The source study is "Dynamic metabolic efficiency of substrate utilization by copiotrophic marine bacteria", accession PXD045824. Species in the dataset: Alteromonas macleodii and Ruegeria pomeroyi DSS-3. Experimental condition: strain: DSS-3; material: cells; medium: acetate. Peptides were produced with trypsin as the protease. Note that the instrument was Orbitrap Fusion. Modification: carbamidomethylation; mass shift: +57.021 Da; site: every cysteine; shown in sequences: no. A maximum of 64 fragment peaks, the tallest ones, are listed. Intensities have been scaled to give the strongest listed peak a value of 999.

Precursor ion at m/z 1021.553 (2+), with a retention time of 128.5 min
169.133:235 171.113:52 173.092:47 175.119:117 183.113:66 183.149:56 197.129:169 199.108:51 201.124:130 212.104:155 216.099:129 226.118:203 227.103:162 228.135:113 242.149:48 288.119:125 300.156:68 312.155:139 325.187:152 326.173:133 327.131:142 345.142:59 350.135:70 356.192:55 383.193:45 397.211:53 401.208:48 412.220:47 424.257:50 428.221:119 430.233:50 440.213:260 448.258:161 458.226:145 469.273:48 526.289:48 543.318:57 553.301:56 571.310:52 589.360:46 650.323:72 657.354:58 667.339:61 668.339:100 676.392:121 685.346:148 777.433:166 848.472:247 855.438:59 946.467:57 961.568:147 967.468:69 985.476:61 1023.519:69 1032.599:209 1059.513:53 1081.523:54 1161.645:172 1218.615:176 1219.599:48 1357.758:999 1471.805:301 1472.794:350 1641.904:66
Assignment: LSEAGLNPVEALATSSELIK (prob. 99%)
Mods: none
Molecular formula: C89H152N22O32
Backbone bonds with an ion: 12 of 19
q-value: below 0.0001
Protein: Adenylate/guanylate cyclase (SPO0572, Q5LVX3)
Stretches of unproven order: L1-S2, E3-A4, P8-V9, S16-K20
Peak labels: y5 (589.360) | y6 (676.392) | y7 (777.433) | y8 (848.472) | y9 (961.568) | y10 (1032.599) | y11 (1161.645) | y13 (1357.758) | y14 (1471.805) | y16 (1641.904) | b2 (201.124) | b4 (401.208) | b5 (458.226) | b6 (571.310) | b7 (685.346) | b2-H2O (183.113) | b3-H2O (312.155) | b4-H2O (383.193) | b5-H2O (440.213) | b6-H2O (553.301) | b7-H2O (667.339) | a5 (430.233) | a6 (543.318) | a7 (657.354) | PV-CO internal (169.133) | GL internal (171.113) | AT internal (173.092) | PV internal (197.129) | NP internal (212.104) | LN internal (228.135) | AGL internal (242.149) | SEA internal (288.119) | VEA internal (300.156) | LNP internal (325.187) | PVE internal (326.173) | SEAG internal (345.142) | AGLN internal (356.192) | PVEA internal (397.211) | LNPV internal (424.257)